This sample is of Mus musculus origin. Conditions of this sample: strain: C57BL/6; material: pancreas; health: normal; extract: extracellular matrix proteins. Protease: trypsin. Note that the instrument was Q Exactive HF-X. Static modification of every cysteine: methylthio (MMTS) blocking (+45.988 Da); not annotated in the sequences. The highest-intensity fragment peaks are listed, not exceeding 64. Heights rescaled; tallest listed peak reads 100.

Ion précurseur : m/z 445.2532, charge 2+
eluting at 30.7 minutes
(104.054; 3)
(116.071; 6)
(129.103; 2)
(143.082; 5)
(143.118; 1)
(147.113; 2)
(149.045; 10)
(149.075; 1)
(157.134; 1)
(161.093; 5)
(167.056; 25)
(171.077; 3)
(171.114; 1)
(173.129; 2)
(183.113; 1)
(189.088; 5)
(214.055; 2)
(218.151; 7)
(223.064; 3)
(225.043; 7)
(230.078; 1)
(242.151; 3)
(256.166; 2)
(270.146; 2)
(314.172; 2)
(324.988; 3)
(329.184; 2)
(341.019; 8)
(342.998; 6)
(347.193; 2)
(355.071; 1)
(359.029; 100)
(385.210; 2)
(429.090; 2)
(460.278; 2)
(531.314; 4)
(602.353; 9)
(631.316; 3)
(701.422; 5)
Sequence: STVAALEAK
ID confidence: 99%
Theoretical neutral mass: 888.4916 Da
Cleavages seen: 7 of 8
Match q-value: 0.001
Fragment matches: y1-H2O 129.103 | y1 147.113 | a2 161.093 | b2-H2O 171.077 | b2 189.088 | y2 218.151 | b3-H2O 270.146 | y3-H2O 329.184 | y3 347.193 | y4 460.278 | y5 531.314 | y6 602.353 | y7 701.422